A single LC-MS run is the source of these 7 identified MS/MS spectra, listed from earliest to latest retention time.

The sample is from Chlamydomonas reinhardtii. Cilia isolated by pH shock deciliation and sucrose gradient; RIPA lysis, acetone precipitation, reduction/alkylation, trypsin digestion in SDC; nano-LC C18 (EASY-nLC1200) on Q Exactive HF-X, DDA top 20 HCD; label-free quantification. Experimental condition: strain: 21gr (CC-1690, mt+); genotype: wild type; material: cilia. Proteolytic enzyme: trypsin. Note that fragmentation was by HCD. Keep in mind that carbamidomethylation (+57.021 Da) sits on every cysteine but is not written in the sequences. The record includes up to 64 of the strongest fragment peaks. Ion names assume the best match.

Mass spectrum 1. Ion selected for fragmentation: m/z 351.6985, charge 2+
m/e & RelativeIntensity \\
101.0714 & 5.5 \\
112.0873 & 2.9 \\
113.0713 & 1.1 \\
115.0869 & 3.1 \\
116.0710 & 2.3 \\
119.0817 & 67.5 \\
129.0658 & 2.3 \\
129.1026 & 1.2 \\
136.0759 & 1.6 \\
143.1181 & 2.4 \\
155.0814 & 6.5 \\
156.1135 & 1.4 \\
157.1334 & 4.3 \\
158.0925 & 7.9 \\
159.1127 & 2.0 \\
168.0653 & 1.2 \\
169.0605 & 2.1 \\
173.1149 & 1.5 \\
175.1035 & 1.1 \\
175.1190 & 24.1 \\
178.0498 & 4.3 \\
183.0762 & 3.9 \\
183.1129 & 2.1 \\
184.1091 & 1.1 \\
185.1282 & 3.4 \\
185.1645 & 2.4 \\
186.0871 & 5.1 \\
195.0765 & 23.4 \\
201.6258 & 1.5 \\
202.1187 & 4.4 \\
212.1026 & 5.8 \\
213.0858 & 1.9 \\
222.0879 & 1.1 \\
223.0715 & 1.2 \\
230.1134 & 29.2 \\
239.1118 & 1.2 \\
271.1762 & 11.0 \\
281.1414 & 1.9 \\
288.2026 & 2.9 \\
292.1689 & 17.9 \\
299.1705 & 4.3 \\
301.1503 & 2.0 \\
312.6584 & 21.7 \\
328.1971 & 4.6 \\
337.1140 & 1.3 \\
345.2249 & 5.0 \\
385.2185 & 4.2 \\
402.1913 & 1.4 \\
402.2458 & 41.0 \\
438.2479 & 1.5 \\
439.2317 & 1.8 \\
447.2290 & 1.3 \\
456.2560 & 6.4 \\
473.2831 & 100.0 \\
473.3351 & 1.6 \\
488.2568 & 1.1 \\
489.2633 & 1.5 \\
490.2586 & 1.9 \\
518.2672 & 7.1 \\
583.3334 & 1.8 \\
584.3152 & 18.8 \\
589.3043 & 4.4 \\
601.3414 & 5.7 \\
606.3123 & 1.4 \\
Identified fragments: 175.12 y1 +R; 288.20 y2 +L; 345.22 y3 +G; 402.25 y4 +G; 201.63 y4++; 473.28 y5 +A; 601.34 y6 +Q; 230.11 b2 +TQ; 301.15 b3 +A; 158.09 y1-NH3; 271.18 y2-NH3; 328.20 y3-NH3; 385.22 y4-NH3; 456.26 y5-NH3; 584.32 y6-NH3; 212.10 b2-H2O; 213.09 b2-NH3; 202.12 a2; 129.07 internal AG; 186.09 internal AGG; 299.17 internal AGGL; 101.07 imm Q; 112.09 imm R-NH3
Likeliest peptide: TQAGGLR
Chance of being right: 99%
Calculated monoisotopic mass: 701.3820 Da; Share of listed intensity explained: 58%; Source protein: Flagellar radial spoke protein 4 (RSP4, Q01656)

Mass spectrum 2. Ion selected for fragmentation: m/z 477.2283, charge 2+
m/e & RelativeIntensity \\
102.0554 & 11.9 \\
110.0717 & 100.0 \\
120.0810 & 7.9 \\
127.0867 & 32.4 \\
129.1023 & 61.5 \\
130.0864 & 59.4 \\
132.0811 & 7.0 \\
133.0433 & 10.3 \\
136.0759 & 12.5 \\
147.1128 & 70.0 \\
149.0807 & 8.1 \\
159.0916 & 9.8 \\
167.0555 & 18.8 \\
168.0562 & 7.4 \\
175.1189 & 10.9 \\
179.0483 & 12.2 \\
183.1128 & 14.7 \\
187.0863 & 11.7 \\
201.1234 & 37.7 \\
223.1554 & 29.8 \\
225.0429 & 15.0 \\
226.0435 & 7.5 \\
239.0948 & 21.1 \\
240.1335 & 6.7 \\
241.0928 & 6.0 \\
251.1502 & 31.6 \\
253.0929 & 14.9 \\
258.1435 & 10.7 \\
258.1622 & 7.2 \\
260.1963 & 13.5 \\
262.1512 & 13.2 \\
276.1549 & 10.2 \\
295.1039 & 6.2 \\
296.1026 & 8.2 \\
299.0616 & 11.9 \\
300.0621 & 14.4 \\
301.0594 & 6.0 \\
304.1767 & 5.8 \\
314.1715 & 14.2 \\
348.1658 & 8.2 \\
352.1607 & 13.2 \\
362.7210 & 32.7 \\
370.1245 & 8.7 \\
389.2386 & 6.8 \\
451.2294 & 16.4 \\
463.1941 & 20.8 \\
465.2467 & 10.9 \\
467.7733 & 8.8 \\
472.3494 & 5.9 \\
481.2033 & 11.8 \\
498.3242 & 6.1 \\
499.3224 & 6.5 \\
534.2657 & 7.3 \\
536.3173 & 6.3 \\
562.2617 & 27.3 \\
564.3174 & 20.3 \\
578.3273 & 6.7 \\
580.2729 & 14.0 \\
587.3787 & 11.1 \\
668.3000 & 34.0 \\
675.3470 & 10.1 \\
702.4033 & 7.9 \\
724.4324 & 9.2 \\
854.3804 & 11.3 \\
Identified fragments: 175.12 y1 +R; 262.15 y2 +S; 668.30 y5 +NYE; 854.38 y6 +W; 258.16 a2; 102.06 imm E; 136.08 imm Y; 159.09 imm W
Likeliest peptide: VWNYESR
Chance of being right: 90%
Calculated monoisotopic mass: 952.4403 Da; Share of listed intensity explained: 10%; Source protein: Uncharacterized protein (CHLRE_03g143827v5, A0A2K3DV21)

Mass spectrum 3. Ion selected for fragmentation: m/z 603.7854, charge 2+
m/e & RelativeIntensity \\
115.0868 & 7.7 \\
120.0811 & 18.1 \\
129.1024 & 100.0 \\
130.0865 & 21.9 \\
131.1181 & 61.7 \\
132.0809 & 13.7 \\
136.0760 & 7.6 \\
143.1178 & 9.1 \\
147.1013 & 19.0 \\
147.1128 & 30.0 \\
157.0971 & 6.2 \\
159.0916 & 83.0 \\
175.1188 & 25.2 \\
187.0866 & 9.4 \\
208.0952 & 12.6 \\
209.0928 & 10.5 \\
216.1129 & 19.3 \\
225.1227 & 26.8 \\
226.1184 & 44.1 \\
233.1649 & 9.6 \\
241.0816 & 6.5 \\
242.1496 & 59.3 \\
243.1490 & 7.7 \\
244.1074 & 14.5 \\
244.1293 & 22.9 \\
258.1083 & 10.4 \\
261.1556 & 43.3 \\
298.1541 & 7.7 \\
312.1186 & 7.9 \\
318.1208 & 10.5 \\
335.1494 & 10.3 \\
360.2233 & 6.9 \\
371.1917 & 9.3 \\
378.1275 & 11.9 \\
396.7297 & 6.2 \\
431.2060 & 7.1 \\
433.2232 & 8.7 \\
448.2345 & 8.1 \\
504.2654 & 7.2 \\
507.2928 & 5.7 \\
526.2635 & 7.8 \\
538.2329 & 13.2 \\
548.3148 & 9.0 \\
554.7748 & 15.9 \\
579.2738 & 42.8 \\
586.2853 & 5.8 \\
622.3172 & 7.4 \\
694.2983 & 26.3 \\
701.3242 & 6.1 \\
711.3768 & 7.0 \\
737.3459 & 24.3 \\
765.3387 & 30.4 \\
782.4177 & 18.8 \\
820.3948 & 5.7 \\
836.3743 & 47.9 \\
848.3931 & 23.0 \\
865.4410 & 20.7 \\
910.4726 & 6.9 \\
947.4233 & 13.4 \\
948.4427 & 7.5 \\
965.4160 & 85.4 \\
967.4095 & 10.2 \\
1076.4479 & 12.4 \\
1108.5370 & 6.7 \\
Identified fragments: 175.12 y1 +R; 335.15 y2 +C; 448.23 y3 +L; 579.27 y4 +M; 694.30 y5 +D; 765.34 y6 +A; 836.37 y7 +A; 965.42 y8 +E; 242.15 b2 +LQ; 371.19 b3 +E; 318.12 y2-NH3; 431.21 y3-NH3; 1076.45 y9-NH3; 538.23 y9-H2O++; 225.12 b2-NH3; 258.11 internal AAD
Likeliest peptide: LQEAADMLCR
Chance of being right: 99%
Calculated monoisotopic mass: 1205.5533 Da; Share of listed intensity explained: 34%; Source protein: Central pair complex 1 (CPC1, Q6J4H1)
Likely co-fragmented peptide: VGWKDDFVNK (2+, m/z 604.31): 147.11 y1; 157.10 b2; 261.16 y2; 360.22 y3; 507.29 y4; 622.32 y5; 701.32 b6; 737.35 y6; 848.39 b7; 865.44 y7; 1108.54 y9

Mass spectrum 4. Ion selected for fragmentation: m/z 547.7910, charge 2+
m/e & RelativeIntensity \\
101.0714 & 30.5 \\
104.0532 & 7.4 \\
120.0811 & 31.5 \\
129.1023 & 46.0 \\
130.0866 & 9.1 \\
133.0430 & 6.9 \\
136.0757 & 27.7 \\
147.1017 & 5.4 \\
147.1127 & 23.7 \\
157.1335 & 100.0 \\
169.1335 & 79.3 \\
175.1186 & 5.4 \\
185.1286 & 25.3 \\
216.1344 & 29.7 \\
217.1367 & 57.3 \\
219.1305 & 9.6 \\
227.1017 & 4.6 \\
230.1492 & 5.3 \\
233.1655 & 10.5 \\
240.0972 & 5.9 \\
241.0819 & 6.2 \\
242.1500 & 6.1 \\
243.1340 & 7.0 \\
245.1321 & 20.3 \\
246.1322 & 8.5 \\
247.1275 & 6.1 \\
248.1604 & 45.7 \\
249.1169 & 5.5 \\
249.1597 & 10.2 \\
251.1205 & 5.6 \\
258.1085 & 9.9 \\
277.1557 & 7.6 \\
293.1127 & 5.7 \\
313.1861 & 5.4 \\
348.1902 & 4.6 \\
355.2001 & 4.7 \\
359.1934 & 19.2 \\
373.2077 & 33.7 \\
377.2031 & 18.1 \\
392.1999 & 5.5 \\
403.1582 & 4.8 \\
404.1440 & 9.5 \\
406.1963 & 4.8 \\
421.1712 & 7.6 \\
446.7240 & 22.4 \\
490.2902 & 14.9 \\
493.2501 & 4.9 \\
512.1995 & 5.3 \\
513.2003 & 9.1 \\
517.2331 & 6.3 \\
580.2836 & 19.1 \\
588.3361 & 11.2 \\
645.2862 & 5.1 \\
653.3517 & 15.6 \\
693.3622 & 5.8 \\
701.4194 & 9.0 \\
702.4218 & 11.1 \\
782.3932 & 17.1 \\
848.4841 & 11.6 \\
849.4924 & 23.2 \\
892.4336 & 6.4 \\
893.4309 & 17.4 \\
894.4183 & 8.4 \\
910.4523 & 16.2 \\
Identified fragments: 147.11 y1 +K; 248.16 y2 +T; 377.20 y3 +E; 490.29 y4 +L; 653.35 y5 +Y; 782.39 y6 +E; 910.45 y7 +Q; 185.13 b2 +AL; 313.19 b3 +Q; 129.10 y1-H2O; 130.09 y1-NH3; 230.15 y2-H2O; 359.19 y3-H2O; 892.43 y7-H2O; 893.43 y7-NH3; 446.72 y7-H2O++; 157.13 a2; 403.16 internal QEY-H2O; 406.20 internal EYL; 421.17 internal QEY; 101.07 imm Q; 136.08 imm Y
Likeliest peptide: ALQEYLETK
Chance of being right: 99%
Calculated monoisotopic mass: 1093.5655 Da; Share of listed intensity explained: 47%
Likely co-fragmented peptide: LMFLSKPEK (2+, m/z 546.81): 245.13 b2; 373.21 y3; 392.20 b3; 588.34 y5; 701.42 y6; 848.48 y7

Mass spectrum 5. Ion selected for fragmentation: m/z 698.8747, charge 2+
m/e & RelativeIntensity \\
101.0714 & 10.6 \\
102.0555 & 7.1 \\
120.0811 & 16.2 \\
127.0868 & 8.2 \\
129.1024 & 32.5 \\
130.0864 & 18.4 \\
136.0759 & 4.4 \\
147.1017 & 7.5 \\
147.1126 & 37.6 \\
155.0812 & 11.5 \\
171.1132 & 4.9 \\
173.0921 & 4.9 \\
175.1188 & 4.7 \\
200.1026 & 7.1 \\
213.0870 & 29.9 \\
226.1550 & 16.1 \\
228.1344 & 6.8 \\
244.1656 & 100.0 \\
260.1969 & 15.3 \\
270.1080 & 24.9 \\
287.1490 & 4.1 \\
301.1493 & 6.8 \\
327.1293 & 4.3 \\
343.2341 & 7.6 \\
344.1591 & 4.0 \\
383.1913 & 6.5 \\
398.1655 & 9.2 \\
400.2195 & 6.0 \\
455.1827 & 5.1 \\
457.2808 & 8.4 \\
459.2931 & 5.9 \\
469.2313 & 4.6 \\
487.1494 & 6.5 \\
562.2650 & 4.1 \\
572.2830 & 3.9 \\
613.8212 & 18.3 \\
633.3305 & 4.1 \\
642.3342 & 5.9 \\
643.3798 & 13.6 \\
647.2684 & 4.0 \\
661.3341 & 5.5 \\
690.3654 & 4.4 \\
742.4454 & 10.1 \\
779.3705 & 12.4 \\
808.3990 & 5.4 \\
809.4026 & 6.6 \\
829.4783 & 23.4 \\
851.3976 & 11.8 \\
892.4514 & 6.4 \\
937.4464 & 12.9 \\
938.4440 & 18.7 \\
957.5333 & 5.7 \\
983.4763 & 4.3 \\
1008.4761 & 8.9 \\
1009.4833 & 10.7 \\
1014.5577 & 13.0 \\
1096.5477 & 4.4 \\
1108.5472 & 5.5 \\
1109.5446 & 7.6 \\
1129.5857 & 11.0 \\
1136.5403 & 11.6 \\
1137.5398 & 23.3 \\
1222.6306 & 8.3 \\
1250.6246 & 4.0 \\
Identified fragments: 147.11 y1 +K; 244.17 y2 +P; 343.23 y3 +V; 457.28 y4 +N; 643.38 y6 +SV; 742.45 y7 +V; 829.48 y8 +S; 957.53 y9 +Q; 1014.56 y10 +G; 1129.59 y11 +D; 613.82 y12++ +P; 642.33 y13++ +G; 171.11 b2 +LG; 383.19 b4 +PD; 1250.62 b13; 129.10 y1-H2O; 130.09 y1-NH3; 226.16 y2-H2O; 633.33 y13-H2O++; 690.37 precursor-NH3++; 127.09 internal GP-CO; 155.08 internal GP; 213.09 internal PD; 270.11 internal GPD; 301.15 internal SVN; 327.13 internal GPDG; 398.17 internal PDGQ; 400.22 internal VSVN; 101.07 imm Q
Likeliest peptide: LGPDGQSVSVNVPK
Chance of being right: 99%
Calculated monoisotopic mass: 1395.7358 Da; Share of listed intensity explained: 62%
Likely co-fragmented peptide: FREEVFEAQLK (2+, m/z 698.37): 260.20 y2; 459.29 y4; 562.27 b4; 661.33 b5; 808.40 b6; 937.45 b7; 1008.48 b8; 1136.54 b9

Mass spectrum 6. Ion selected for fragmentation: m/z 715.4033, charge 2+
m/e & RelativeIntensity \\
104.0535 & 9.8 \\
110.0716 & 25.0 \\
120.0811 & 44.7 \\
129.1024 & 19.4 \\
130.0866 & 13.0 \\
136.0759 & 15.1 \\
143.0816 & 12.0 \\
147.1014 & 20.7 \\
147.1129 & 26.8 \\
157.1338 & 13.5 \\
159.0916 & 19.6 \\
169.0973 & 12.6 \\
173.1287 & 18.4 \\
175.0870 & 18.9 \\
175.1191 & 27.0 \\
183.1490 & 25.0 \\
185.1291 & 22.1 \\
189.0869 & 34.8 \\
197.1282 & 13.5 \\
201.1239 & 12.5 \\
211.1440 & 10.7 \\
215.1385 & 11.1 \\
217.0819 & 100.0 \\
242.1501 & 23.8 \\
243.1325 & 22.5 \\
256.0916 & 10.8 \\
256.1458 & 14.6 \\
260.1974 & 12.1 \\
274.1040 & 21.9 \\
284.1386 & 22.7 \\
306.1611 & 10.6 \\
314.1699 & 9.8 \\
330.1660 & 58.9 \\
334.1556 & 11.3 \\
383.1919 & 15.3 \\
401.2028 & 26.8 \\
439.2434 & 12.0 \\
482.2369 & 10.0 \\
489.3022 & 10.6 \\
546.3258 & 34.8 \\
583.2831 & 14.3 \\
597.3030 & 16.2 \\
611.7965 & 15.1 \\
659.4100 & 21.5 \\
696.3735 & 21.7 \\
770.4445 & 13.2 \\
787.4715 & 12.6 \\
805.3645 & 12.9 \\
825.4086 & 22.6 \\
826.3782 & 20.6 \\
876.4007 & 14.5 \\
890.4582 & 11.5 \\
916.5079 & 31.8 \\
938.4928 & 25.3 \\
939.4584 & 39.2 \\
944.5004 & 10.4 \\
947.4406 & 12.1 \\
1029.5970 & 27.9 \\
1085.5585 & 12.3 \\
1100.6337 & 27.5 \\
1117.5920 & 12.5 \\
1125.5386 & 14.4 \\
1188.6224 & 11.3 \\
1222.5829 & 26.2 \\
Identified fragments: 147.11 y1 +K; 260.20 y2 +L; 489.30 y4 +TQ; 546.33 y5 +G; 659.41 y6 +L; 787.47 y7 +Q; 916.51 y8 +E; 1029.60 y9 +L; 1100.63 y10 +A; 217.08 b2 +SE; 330.17 b3 +L; 401.20 b4 +A; 129.10 y1-H2O; 130.09 y1-NH3; 770.44 y7-NH3; 383.19 b4-H2O; 189.09 a2; 314.17 internal ELA
Likeliest peptide: SELALEQLGTQLK
Chance of being right: 99%
Calculated monoisotopic mass: 1428.7824 Da; Share of listed intensity explained: 38%; Source protein: Uncharacterized protein (CHLRE_10g430700v5, A0A2K3D9U8)

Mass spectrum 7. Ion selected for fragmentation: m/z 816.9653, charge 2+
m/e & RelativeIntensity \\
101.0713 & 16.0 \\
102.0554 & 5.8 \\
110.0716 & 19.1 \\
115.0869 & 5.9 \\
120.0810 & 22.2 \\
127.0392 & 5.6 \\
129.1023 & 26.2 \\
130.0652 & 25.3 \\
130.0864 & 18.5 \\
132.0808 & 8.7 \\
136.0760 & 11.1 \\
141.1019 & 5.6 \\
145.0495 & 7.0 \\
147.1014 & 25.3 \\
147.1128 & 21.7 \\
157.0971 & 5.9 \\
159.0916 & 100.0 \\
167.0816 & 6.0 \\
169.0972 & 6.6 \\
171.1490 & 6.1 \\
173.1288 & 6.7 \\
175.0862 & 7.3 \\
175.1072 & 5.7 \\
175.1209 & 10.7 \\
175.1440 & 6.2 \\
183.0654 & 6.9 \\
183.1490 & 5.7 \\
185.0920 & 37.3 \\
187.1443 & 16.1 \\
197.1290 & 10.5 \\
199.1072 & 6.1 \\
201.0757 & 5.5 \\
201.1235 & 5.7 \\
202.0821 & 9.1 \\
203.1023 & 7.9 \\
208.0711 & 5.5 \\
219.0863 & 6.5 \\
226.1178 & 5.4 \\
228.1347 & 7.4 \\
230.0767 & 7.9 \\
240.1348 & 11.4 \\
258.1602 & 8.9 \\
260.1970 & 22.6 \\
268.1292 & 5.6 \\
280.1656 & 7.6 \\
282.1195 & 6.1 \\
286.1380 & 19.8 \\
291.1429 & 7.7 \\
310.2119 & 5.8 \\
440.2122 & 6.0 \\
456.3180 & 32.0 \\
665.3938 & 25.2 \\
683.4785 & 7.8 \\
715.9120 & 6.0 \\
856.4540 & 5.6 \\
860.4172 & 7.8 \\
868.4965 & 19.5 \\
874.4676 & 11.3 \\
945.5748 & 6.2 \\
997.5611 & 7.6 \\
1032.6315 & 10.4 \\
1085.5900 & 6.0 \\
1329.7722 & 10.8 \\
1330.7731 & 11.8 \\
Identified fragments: 147.11 y1 +K; 260.20 y2 +L; 456.32 y4 +PV; 683.48 y6 +KV; 945.57 y8 +FD; 1329.77 y12; 665.39 y12++; 715.91 y13++ +T; 203.10 b2 +TT; 129.10 y1-H2O; 130.09 y1-NH3; 185.09 b2-H2O; 286.14 b3-H2O; 175.11 a2; 310.21 internal PVL; 120.08 imm F; 1330.77 y12 iso1
Likeliest peptide: TTTPSLSFDKVPVLK
Chance of being right: 99%
Calculated monoisotopic mass: 1631.9134 Da; Share of listed intensity explained: 36%; Source protein: Uncharacterized protein (CHLRE_01g025400v5, A0A2K3E6E5)